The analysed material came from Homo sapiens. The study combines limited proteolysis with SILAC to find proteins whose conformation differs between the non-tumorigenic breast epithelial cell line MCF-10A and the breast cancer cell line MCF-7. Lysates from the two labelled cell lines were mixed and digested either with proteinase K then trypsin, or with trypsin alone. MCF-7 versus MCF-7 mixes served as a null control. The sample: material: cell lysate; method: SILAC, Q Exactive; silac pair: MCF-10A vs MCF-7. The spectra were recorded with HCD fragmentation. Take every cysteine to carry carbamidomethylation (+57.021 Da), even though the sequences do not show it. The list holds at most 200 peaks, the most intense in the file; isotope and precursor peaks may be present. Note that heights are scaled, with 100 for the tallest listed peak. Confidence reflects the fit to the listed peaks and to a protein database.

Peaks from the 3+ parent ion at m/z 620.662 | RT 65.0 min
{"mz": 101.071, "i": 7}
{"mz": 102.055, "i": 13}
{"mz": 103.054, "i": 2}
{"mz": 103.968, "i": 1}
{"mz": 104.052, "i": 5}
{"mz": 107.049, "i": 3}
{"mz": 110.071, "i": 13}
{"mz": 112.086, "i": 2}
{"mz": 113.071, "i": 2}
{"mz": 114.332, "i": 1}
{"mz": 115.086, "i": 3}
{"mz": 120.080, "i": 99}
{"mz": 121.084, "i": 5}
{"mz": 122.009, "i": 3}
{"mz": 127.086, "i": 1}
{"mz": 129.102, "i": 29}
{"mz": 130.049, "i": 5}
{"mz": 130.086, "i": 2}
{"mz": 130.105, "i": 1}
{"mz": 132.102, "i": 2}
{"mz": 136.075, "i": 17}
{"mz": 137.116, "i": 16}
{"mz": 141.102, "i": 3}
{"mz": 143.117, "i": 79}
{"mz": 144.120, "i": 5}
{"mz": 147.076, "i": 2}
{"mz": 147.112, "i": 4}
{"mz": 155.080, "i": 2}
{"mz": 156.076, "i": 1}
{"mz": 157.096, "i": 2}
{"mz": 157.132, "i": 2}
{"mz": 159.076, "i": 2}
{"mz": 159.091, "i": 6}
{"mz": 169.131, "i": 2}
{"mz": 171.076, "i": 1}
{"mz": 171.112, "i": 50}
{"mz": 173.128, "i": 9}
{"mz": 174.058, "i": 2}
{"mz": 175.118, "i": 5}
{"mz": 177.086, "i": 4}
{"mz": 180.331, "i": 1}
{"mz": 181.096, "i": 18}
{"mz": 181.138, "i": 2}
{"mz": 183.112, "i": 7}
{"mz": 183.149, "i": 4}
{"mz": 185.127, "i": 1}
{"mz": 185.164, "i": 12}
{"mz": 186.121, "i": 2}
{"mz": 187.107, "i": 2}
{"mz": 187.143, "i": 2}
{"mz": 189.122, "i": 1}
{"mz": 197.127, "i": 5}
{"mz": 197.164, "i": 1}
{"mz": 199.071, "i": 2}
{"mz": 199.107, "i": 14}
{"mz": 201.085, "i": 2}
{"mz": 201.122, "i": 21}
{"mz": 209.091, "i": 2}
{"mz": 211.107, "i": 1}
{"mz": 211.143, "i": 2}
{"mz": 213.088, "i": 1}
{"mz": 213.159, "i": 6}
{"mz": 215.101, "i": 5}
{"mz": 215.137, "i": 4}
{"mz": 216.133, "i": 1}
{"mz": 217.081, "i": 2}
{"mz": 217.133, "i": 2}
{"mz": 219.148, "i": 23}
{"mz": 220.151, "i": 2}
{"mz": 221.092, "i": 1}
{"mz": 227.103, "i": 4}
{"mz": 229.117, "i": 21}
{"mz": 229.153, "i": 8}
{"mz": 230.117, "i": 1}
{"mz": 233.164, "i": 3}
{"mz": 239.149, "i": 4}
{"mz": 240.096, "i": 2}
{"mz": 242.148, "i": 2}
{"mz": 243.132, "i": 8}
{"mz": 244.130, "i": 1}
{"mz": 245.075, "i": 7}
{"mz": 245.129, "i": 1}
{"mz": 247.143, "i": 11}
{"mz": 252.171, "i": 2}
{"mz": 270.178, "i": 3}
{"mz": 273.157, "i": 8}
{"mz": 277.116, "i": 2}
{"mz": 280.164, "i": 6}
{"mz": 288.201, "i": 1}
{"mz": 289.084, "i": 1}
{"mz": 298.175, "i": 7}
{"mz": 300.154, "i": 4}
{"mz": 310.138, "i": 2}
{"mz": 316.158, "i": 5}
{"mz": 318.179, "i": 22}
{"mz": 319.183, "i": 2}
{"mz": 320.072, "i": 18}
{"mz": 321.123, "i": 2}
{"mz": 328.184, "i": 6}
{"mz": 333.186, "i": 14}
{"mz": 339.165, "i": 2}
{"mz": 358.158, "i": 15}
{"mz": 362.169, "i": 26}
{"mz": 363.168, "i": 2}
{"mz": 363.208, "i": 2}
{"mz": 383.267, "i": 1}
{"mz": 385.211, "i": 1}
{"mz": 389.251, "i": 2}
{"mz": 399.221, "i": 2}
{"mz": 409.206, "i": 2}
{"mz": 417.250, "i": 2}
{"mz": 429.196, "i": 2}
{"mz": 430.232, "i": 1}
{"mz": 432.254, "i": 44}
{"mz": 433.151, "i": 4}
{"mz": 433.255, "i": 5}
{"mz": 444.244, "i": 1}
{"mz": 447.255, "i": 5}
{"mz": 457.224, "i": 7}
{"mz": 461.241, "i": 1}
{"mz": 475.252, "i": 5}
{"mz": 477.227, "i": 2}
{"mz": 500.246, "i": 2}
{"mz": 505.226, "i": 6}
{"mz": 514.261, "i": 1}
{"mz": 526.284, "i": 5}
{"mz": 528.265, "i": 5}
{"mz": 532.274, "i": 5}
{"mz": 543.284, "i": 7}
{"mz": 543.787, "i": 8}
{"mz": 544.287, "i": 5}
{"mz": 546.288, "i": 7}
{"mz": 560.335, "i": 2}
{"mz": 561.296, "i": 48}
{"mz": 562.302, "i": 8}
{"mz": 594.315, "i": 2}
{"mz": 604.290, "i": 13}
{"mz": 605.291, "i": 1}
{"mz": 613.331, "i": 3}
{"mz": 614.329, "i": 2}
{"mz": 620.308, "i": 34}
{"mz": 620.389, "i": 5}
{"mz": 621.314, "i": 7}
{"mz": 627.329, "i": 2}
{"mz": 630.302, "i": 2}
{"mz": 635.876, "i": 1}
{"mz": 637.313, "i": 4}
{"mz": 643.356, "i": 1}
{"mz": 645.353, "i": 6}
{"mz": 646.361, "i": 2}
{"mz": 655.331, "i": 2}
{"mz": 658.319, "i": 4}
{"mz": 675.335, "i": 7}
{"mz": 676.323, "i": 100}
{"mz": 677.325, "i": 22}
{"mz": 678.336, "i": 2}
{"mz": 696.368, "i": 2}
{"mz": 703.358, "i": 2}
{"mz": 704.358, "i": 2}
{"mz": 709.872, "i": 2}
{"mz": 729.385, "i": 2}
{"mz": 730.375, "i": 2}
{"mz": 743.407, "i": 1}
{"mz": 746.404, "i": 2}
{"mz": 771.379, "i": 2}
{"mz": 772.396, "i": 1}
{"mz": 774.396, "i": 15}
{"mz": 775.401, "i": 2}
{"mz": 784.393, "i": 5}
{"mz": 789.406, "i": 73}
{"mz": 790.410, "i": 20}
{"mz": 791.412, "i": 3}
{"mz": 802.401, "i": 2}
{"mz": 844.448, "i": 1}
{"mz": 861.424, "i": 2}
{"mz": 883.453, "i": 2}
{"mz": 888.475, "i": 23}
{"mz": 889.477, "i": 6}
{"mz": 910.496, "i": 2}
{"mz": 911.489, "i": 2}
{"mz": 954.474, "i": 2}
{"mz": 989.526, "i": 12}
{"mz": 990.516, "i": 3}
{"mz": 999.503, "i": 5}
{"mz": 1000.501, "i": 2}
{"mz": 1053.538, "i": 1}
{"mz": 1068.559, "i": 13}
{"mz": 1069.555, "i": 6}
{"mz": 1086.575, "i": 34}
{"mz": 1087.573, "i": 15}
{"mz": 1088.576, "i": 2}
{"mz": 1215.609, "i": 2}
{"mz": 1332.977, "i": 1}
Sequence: AVFVDLEPTVIDEVRTG - firm
Modifications: none; Molecular formula: C83H134N20O28; Cleavages seen: 14 of 16; Precursor neutral mass: 1858.964 Da; Order not shown by the fragments: A1-V2, T16-G17
Peak assignments:
102.06 imm E
112.09 imm R-NH3
120.08 imm F
121.08 imm F isotope
143.12 a2
144.12 a2 isotope
159.08 y2-H2O
171.11 b2
173.13 int TV-CO
177.09 y2
181.10 int PT-H2O
183.11 int TV-H2O
185.16 int VI-CO
187.11 int VD-CO
199.11 int PT
201.12 int TV
209.09 int EP-H2O
213.16 int VI
215.10 int VD
215.14 int LE-CO
217.08 int DE-CO
219.15 int VF-CO
220.15 int VF-CO isotope
227.10 int EP
229.12 int DL
243.13 int LE
245.08 int DE
247.14 int VF
280.16 int PTV-H2O
298.18 int PTV
316.16 y3-NH3
318.18 b3
319.18 b3 isotope
328.18 int VDL
333.19 y3
358.16 int DLE
362.17 int FVD
389.25 a4
417.25 b4
432.25 y4
433.26 y4 isotope
457.22 int VDLE
461.24 int VFVD
475.25 int FVDL
500.25 int DEVR
514.26 b5-H2O
526.28 int PTVID
532.27 b5
543.28 y5-H2O
543.79 y10++
544.29 y10++ isotope
561.30 y5
562.30 y5 isotope
645.35 b6
646.36 b6 isotope
655.33 int PTVIDE
658.32 y6-H2O
676.32 y6
677.33 y6 isotope
746.40 a7
774.40 b7
775.40 b7 isotope
789.41 y7
790.41 y7 isotope
791.41 y7 2nd isotope
888.48 y8
889.48 y8 isotope
989.53 y9
1068.56 y10-H2O
1069.56 y10-H2O isotope
1086.58 y10
1087.57 y10 isotope
1088.58 y10 2nd isotope
1215.61 y11